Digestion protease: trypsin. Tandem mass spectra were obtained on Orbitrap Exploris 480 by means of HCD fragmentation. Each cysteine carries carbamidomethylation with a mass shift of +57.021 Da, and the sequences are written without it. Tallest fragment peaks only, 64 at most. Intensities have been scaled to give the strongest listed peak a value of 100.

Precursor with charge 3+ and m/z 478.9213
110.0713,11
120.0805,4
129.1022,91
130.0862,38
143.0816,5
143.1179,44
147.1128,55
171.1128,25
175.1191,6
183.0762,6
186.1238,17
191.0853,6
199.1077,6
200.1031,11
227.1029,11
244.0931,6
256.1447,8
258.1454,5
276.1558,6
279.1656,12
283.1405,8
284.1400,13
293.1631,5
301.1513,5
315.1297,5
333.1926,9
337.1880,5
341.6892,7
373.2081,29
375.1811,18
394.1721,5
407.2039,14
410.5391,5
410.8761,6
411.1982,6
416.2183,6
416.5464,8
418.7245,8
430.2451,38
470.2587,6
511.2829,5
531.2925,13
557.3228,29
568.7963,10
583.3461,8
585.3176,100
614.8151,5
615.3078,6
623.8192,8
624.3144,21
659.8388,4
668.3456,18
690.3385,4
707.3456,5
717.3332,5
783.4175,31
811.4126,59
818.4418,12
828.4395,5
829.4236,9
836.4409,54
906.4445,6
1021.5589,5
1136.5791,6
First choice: VAQDGKPAHTPWK
Conf.: firm, 99%
Lower-ranked matches: none in contention
Modified residues: none | Formula: C65H99N19O18 | Calculated mass: 1433.7415 Da | Precursor error: +0.4 ppm | Matched intensity: 49% | Bond coverage: 9 of 12
Labelled peaks: 110.0713 (imm H), 129.1022 (y1-H2O), 130.0862 (y1-NH3), 143.1179 (a2), 147.1128 (y1), 171.1128 (b2), 301.1513 (int. DGK), 315.1297 (int. AQD), 333.1926 (y2), 407.2039 (int. PAHT), 418.7245 (y7^2), 430.2451 (y3), 511.2829 (y9^2), 531.2925 (y4), 568.7963 (y10^2), 623.8192 (y11-H2O^2), 624.3144 (y11-NH3^2), 668.3456 (y5), 690.3385 (int. PAHTPW), 836.4409 (y7), 1021.5589 (y9), 1136.5791 (y10)
Probably co-isolated: SMRPLPEK (2+, m/z 479.26): 276.1558 (y2), 373.2081 (y3), 375.1811 (b3), 583.3461 (y5), 585.3176 (b5), 811.4126 (b7)